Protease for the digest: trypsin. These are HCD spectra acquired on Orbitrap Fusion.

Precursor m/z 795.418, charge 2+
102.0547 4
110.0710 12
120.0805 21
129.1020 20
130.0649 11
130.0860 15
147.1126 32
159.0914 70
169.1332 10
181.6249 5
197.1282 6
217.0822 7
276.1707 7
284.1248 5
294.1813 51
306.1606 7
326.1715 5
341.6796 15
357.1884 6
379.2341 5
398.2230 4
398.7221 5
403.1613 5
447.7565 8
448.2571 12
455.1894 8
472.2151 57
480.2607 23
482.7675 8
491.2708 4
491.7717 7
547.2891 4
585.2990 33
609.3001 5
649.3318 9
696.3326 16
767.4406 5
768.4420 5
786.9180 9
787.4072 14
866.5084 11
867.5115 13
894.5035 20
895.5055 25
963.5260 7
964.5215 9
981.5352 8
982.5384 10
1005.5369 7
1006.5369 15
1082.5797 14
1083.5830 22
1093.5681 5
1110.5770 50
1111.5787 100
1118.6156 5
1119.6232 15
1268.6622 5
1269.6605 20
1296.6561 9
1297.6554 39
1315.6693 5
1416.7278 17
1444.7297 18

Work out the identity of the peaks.
147.1126: y1
294.1813: y2
480.2607: y3
609.3001: y4
696.3326: y5
1005.5369: y8
1118.6156: y9
357.1884: b3
472.2151: b4
585.2990: b5
341.6796: b6++
398.2230: b7++
894.5035: b8
447.7565: b8++
981.5352: b9
491.2708: b9++
1110.5770: b10
1296.6561: b11
129.1020: y1-H2O
130.0860: y1-NH3
276.1707: y2-H2O
455.1894: b4-NH3
963.5260: b9-H2O
866.5084: a8
1082.5797: a10
1268.6622: a11
217.0822: int. SE
326.1715: int. DIP
403.1613: int. SEW
102.0547: Imm-E
120.0805: Imm-F
159.0914: Imm-W
982.5384: b9 13C

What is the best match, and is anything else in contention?
RAEDIPLVSEWFK
Chance of being right: 0.99
Next best: none in contention

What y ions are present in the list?
y1, y2, y3, y4, y5, y8 and y9.

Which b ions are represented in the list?
b3, b4, b5, b6, b7, b8, b9, b10 and b11.